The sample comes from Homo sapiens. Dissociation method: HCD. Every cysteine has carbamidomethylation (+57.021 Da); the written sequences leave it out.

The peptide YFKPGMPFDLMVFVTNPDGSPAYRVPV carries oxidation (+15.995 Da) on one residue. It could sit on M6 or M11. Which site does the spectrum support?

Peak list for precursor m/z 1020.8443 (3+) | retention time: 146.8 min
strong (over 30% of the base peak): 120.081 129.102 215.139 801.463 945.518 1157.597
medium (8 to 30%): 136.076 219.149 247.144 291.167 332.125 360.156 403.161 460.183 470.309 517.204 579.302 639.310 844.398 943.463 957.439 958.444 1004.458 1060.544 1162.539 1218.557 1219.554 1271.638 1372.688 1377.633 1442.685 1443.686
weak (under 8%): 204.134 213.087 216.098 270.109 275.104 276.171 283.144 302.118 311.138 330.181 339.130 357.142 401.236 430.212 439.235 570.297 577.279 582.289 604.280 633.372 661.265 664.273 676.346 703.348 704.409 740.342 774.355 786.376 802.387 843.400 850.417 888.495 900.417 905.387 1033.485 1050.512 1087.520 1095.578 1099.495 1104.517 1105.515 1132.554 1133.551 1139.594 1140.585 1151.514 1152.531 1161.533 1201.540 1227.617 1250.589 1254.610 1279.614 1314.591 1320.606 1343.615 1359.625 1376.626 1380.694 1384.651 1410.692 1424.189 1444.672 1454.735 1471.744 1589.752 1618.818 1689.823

The modification must be on M6, not on M11, to fit b6 at 740.342 and b9 at 1099.495. The answer is M6, corresponding to YFKPGM[+15.9949]PFDLMVFVTNPDGSPAYRVPV.

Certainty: 99%
Fragment assignments: {"y2": 215.139, "y4": 470.309, "y5": 633.372, "y6": 704.409, "y7": 801.463, "y7^2+": 401.236, "y8": 888.495, "y9": 945.518, "y10": 1060.544, "y11": 1157.597, "y11^2+": 579.302, "y12": 1271.638, "y13": 1372.688, "y14": 1471.744, "y15": 1618.818, "b2": 311.138, "b3": 439.235, "b6": 740.342, "b9": 1099.495, "b11": 1343.615, "b12": 1442.685, "b13": 1589.752, "y11-18": 1139.594, "y11-18^2+": 570.297, "y12-17": 1254.610, "y14-17": 1454.735, "b6-64": 676.346, "b11-64": 1279.614, "b13-18^2+": 786.376, "b16-18^2+": 943.463, "a2": 283.144, "int(PD)": 213.087, "int(TN)": 216.098, "int(VF-28)": 219.149, "int(VF)": 247.144, "int(PDG)": 270.109, "int(FK)": 276.171, "int(PGM[+15.9949])": 302.118, "int(PDGS)": 357.142, "int(PFD)": 360.156, "int(KPGM[+15.9949])": 430.212, "int(PFDLM)": 604.280, "int(PGM[+15.9949]PFD)": 661.265, "int(PFDLMV)": 703.348, "imm(F)": 120.081, "imm(Y)": 136.076, "b12 isotope": 1443.686}